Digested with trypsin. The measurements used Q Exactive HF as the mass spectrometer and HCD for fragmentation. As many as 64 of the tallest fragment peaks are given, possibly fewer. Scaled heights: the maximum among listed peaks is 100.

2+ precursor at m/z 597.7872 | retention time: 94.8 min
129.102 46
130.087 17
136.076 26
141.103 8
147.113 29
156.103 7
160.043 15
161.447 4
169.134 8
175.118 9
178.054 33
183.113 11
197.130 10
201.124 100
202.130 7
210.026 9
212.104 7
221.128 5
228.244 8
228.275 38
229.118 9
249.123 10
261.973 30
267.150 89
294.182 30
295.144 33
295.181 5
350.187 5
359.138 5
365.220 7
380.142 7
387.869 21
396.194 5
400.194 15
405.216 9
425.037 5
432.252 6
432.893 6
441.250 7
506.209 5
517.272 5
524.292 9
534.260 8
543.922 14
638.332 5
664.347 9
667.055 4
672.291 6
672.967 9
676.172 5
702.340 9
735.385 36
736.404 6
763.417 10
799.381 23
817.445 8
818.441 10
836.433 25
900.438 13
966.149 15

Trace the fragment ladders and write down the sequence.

Charge 2+ and m/z 597.7872 put the neutral mass of the precursor at 1193.560 Da.

y series, reading in from the C-terminus, initial value water plus a proton (19.018):
y1 147.113: +128.095 = K
y2 294.182: +147.069 = F
y3 441.250: +147.068 = F
y5 702.340: +261.090 = a mass that would fit C(+57.02) + T, or M(+15.99) + N
y6 799.381: +97.041 = P
y7 900.438: +101.057 = T
Intact peptide (MH+) less the final y ion: 294.13 = a mass that would fit F + F

In the b series, reading runs from the N-terminus and begins at a proton (1.007):
b2 295.144: +294.137 = a mass that would fit F + F
b3 396.194: +101.050 = T

Sequence with mass gaps: {294.137}TP{261.090}FFK.

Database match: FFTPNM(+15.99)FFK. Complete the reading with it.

- FF: calculated 294.137, observed 294.137
- NM(+15.99): calculated 261.078, observed 261.090
The peptide's calculated mass is 1193.558 Da.

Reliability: 0.99
Peak annotations: y1 = 147.113, y2 = 294.182, y3 = 441.250, y5 = 702.340, y6 = 799.381, y6++ = 400.194, y7 = 900.438, b2 = 295.144, b3 = 396.194, y1-H2O = 129.102, y1-NH3 = 130.087, y4-CH4SO = 524.292, y5-CH4SO = 638.332, y6-CH4SO = 735.385, y7-CH4SO = 836.433, a2 = 267.150, int. PNM(+15.99) = 359.138, int. PNM(+15.99)F = 506.209